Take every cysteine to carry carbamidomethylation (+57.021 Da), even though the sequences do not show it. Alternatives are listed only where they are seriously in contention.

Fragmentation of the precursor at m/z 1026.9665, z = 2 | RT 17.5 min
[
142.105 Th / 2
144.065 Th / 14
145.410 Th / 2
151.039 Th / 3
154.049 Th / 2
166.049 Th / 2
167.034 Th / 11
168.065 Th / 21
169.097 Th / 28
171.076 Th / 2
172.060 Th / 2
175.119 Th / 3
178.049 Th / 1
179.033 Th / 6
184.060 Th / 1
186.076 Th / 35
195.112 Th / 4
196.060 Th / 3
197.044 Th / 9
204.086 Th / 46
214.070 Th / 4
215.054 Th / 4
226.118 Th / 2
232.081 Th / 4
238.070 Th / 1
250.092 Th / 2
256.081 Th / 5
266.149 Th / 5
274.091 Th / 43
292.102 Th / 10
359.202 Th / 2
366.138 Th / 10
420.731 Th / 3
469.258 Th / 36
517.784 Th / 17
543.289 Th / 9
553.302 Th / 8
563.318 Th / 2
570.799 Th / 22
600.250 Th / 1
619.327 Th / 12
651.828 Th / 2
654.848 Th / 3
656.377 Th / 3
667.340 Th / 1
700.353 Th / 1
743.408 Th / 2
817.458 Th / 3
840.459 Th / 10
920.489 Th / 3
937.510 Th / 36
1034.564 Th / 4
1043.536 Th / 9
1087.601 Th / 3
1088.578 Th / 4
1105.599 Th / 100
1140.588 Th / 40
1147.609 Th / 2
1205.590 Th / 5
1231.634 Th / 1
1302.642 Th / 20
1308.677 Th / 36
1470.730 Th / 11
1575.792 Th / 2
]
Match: APPPSLPSPSR, carrying O-linked sugar of composition HexNAc1Hex1NeuAc2 (+947.323 Da) at an undetermined site (0.90)
Matched peaks: 144.065 (HexNAc fragment oxonium) | 168.065 (HexNAc-2H2O oxonium) | 169.097 (b2) | 175.119 (y1) | 186.076 (HexNAc-H2O oxonium) | 195.112 (int PP) | 204.086 (HexNAc oxonium) | 266.149 (b3) | 274.091 (NeuAc-H2O oxonium) | 292.102 (NeuAc oxonium) | 359.202 (y3) | 366.138 (HexHexNAc oxonium) | 420.731 (y8^2+) | 469.258 (y9^2+) | 517.784 (y10^2+) | 543.289 (y5) | 553.302 (Y0^2+) | 563.318 (b6) | 654.848 (Y1^2+) | 656.377 (y6) | 743.408 (y7) | 840.459 (y8) | 920.489 (y9-NH3) | 937.510 (y9) | 1034.564 (y10) | 1105.599 (Y0) | 1308.677 (Y1)

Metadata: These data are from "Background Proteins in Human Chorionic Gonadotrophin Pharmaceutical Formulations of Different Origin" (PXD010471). The sample was sourced from Homo sapiens. Enzyme used for proteolysis: trypsin. Instrument used: Q Exactive. Fragmentation used: HCD.